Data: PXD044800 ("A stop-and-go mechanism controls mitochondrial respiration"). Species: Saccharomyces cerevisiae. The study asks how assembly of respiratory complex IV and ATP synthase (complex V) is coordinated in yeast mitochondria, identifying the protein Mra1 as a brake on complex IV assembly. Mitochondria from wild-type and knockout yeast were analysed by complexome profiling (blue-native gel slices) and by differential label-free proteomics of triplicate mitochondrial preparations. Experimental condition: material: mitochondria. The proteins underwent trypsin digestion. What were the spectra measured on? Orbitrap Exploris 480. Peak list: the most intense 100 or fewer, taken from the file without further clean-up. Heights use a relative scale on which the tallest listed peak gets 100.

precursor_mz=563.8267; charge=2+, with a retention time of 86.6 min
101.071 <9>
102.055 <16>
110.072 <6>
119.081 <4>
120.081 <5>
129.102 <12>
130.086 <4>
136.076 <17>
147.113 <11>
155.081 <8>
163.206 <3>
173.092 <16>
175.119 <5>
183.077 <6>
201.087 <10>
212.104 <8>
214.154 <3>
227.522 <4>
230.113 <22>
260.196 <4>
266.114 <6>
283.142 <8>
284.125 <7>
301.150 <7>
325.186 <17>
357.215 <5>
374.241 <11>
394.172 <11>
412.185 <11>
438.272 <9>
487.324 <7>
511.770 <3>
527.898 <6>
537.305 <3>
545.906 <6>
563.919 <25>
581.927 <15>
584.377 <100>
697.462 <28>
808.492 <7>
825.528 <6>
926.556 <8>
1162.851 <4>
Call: EATQIPLNLK [firm, 99%]
Matched intensity: 72% | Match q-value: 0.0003 | Protein: Mitochondrial pyrimidine nucleotide transporter RIM2 (RIM2, P38127) | Residues: 31-40 | Taxon: Saccharomyces cerevisiae | Measured neutral mass: 1125.639 Da | Stretches of unproven order: E1-A2
Annotation: 101.071 (imm. Q), 102.055 (a1), 129.102 (y1-H2O), 130.086 (y1-NH3), 147.113 (y1), 173.092 (a2), 183.077 (b2-H2O), 201.087 (b2), 212.104 (internal-TQ-H2O), 230.113 (internal-TQ), 260.196 (y2), 283.142 (internal-ATQ-H2O), 284.125 (b3-H2O), 301.150 (internal-ATQ), 325.186 (internal-PLN), 357.215 (y3-NH3), 374.241 (y3), 412.185 (b4-H2O), 438.272 (internal-IPLN), 487.324 (y4), 584.377 (y5), 697.462 (y6), 808.492 (y7-NH3), 825.528 (y7), 926.556 (y8)